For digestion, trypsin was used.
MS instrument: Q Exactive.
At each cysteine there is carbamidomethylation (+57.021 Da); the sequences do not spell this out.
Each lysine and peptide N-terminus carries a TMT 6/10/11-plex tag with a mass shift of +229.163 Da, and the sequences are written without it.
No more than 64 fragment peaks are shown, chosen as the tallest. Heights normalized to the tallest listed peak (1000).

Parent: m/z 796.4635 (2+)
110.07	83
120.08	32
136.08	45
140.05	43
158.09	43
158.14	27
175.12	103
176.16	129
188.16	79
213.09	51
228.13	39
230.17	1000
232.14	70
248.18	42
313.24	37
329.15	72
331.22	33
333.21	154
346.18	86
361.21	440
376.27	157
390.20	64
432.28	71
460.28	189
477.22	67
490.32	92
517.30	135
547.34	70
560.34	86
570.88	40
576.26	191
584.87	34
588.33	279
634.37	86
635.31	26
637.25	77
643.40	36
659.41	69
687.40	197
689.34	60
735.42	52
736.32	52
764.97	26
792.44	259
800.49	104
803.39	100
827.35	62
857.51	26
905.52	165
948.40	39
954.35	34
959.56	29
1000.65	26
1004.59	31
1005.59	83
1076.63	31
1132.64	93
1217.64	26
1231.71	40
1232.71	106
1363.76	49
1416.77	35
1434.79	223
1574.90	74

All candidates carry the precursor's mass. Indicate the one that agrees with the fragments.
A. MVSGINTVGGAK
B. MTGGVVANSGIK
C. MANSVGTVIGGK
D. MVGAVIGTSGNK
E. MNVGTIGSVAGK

(D)
b and y ions with a match: 5 for A, 3 for B, 4 for C, 17 for D and 3 for E.

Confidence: confident, 99%
Matched peaks: y1 +K 376.27; y2 +N 490.32; y3 +G 547.34; y4 +S 634.37; y5 +T 735.42; y6 +G 792.44; y7 +I 905.52; y8 +V 1004.59; y10 +GA 1132.64; y11 +V 1231.71; b1 +M 361.21; b2 +V 460.28; b3 +G 517.30; b4 +A 588.33; b5 +V 687.40; b6 +I 800.49; b7 +G 857.51; a1 333.21; a2 432.28; a4 560.34; a5 659.41; internal VGA 228.13; whole tag 230.17